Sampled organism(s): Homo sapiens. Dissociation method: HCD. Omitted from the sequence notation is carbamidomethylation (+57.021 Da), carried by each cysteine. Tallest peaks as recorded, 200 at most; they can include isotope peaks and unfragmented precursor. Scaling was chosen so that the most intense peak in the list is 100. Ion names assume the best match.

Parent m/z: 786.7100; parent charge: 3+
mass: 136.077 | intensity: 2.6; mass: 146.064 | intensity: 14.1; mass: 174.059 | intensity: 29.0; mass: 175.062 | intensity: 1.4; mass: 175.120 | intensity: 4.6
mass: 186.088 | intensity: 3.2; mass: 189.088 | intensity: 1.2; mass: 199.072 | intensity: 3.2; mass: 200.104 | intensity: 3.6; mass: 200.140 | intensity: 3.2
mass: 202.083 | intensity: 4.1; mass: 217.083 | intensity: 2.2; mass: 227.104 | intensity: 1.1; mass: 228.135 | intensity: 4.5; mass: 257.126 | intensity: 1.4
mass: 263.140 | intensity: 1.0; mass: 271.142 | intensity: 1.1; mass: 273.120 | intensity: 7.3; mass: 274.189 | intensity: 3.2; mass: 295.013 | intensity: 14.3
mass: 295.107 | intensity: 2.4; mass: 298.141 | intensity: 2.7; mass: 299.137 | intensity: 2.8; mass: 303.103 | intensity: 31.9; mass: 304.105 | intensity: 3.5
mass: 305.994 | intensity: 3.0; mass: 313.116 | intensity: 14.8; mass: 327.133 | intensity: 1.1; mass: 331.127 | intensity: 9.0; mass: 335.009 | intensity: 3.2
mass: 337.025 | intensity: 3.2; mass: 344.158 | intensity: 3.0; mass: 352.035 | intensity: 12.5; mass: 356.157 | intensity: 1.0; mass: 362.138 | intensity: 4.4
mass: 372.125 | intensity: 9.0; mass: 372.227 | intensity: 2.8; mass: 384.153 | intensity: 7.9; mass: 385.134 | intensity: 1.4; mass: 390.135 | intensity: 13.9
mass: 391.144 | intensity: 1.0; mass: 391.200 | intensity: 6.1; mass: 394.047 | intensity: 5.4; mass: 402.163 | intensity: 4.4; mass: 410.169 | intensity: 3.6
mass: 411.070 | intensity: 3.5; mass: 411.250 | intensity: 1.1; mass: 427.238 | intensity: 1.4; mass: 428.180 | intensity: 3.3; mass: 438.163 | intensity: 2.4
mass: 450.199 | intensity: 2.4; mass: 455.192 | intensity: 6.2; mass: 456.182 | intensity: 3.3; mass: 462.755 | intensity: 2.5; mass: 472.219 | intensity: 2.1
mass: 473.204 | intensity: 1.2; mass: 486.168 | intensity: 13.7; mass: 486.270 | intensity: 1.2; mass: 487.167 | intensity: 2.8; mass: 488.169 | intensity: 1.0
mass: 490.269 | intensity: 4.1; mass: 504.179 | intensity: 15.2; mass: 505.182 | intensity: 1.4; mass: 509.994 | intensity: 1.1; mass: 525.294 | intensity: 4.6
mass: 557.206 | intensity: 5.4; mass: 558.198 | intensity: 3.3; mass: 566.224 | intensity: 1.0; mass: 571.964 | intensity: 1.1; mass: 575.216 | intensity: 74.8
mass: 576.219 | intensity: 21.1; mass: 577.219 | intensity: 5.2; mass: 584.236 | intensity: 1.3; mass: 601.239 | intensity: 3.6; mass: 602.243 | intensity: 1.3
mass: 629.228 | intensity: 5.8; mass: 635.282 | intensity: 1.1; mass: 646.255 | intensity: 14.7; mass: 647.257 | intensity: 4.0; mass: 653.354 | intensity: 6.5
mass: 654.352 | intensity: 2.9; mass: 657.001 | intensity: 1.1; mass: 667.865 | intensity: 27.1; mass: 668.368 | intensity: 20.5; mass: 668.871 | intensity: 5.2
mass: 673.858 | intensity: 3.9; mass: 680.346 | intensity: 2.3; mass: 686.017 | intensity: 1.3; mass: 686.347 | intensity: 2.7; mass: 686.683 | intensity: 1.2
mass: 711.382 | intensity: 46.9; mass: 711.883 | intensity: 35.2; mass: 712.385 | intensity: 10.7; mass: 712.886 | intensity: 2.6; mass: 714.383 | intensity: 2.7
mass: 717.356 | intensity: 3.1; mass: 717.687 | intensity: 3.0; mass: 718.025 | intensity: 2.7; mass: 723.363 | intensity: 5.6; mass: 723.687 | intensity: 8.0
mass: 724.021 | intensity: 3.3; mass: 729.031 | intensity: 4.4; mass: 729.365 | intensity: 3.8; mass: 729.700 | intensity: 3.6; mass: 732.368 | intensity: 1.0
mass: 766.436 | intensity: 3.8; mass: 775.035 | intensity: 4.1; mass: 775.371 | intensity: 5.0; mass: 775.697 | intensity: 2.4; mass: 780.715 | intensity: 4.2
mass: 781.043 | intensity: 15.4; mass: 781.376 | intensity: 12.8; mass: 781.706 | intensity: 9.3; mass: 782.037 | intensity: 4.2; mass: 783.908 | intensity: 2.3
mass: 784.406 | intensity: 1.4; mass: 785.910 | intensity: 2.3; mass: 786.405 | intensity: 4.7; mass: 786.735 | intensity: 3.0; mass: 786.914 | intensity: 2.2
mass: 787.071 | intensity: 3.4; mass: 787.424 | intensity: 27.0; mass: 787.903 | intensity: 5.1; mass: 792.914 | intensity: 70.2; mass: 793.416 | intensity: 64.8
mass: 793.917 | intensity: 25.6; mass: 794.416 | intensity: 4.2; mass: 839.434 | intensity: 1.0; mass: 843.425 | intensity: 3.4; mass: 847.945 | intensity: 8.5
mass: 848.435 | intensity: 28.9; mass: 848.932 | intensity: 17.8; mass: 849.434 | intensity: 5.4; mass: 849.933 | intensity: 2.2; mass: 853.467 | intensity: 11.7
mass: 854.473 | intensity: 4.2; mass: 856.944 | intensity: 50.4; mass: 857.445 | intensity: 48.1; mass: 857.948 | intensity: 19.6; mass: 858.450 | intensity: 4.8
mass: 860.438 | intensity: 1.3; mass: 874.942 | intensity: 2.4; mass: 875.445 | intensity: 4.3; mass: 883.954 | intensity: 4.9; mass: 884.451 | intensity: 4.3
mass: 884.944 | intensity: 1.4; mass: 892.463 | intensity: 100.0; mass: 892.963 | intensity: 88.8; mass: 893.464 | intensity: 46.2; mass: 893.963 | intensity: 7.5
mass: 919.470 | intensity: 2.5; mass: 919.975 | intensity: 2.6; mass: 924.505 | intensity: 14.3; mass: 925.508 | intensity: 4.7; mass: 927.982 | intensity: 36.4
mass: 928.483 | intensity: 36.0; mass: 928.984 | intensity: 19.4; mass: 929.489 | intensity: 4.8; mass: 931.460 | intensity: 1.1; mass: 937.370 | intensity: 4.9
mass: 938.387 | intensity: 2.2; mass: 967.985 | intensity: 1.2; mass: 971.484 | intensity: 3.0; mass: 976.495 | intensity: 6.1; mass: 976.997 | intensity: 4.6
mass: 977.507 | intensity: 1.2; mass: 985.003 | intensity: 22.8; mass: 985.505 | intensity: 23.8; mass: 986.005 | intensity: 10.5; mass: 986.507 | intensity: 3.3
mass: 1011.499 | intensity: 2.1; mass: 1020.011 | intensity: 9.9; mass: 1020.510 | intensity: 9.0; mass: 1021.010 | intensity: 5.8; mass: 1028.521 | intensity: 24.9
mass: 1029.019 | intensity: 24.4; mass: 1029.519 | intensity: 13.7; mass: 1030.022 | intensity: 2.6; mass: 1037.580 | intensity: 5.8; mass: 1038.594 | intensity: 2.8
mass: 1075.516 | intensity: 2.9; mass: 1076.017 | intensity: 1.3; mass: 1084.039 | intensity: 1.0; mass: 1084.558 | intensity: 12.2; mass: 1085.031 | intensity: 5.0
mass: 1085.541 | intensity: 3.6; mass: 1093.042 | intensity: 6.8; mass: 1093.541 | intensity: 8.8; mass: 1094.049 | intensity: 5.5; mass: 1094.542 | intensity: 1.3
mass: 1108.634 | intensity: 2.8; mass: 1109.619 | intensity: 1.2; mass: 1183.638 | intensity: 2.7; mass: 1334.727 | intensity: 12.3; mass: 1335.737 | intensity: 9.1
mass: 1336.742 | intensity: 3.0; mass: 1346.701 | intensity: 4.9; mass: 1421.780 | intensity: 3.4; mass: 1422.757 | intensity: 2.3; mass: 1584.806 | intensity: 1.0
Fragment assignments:
ion	m/z
y1	175.120
y2	274.189
y3	411.250
y4	525.294
y5	653.354
y6	766.436
y7	853.467
y7^2+	427.238
y8	924.505
y8^2+	462.755
y10	1108.634
y12	1334.727
y12^2+	667.865
y13^2+	711.382
y14^2+	792.914
y15^2+	856.944
y16^2+	892.463
y17^2+	927.982
y18^2+	985.003
y18^3+	657.001
y19^2+	1028.521
y19^3+	686.017
y20^2+	1093.042
y20^3+	729.031
b1	174.059
b2	303.103
b3	390.135
b4	504.179
b5	575.216
b6	646.255
b8	937.370
y14-H2O^2+	783.908
y15-H2O^2+	847.945
y15-NH3^2+	848.435
y16-NH3^2+	883.954
y17-NH3^2+	919.470
y18-NH3^2+	976.495
y19-NH3^2+	1020.011
y20-H2O^2+	1084.039
b3-H2O	372.125
b4-H2O	486.168
b5-H2O	557.206
b6-NH3	629.228
a1	146.064
a3	362.138
precursor-H2O^3+	780.715
precursor-NH3^3+	781.043
int(NA)	186.088
int(ES-CO)	189.088
int(ES-H2O)	199.072
int(AQ)	200.104
int(SN)	202.083
int(ES)	217.083
int(PE)	227.104
int(NAA)	257.126
int(AAQ)	271.142
int(SNA)	273.120
int(PEA)	298.141
int(ESN-H2O)	313.116
int(ESN)	331.127
int(SNAA)	344.158
int(ESNA)	402.163
int(AQYS)	450.199
immonium Y	136.077
b1 13C	175.062
b2 13C	304.105
b4-H2O 13C	487.167
b4-H2O 13C2	488.169
b4 13C	505.182
b5 13C	576.219
b5 13C2	577.219
b6 13C	647.257
y5 13C	654.352
y12^2+ 13C	668.368
y12^2+ 13C2	668.871
y19^3+ 13C	686.347
y19^3+ 13C2	686.683
y13^2+ 13C	711.883
y13^2+ 13C2	712.385
y13^2+ 13C3	712.886
y20^3+ 13C	729.365
y20^3+ 13C2	729.700
precursor-NH3^3+ 13C	781.376
precursor-NH3^3+ 13C2	781.706
precursor-NH3^3+ 13C3	782.037
y14-H2O^2+ 13C	784.406
y14^2+ 13C	793.416
y14^2+ 13C2	793.917
y14^2+ 13C3	794.416
y15-NH3^2+ 13C	848.932
y15-NH3^2+ 13C2	849.434
y15-NH3^2+ 13C3	849.933
y7 13C	854.473
y15^2+ 13C	857.445
y15^2+ 13C2	857.948
y15^2+ 13C3	858.450
y16-NH3^2+ 13C	884.451
y16^2+ 13C	892.963
y16^2+ 13C2	893.464
y16^2+ 13C3	893.963
y17-NH3^2+ 13C	919.975
y8 13C	925.508
y17^2+ 13C	928.483
y17^2+ 13C2	928.984
y17^2+ 13C3	929.489
y18-NH3^2+ 13C	976.997
y18-NH3^2+ 13C2	977.507
y18^2+ 13C	985.505
y18^2+ 13C2	986.005
y18^2+ 13C3	986.507
y19-NH3^2+ 13C	1020.510
y19-NH3^2+ 13C2	1021.010
y19^2+ 13C	1029.019
y19^2+ 13C2	1029.519
y19^2+ 13C3	1030.022
y20^2+ 13C	1093.541
y20^2+ 13C2	1094.049
y20^2+ 13C3	1094.542
y12 13C	1335.737
y12 13C2	1336.742
Assignment: (ac)-MESNAAQYSPEALASIQNHVR
Confidence: probable
Alternative assignments: none in contention
Molecular formula: C99H156N30O35S; Monoisotopic mass: 2357.1070 Da; Precursor error: +0.5 ppm; Taxon: Homo sapiens; Residues whose order the peaks leave open: P10-E11, A12-L13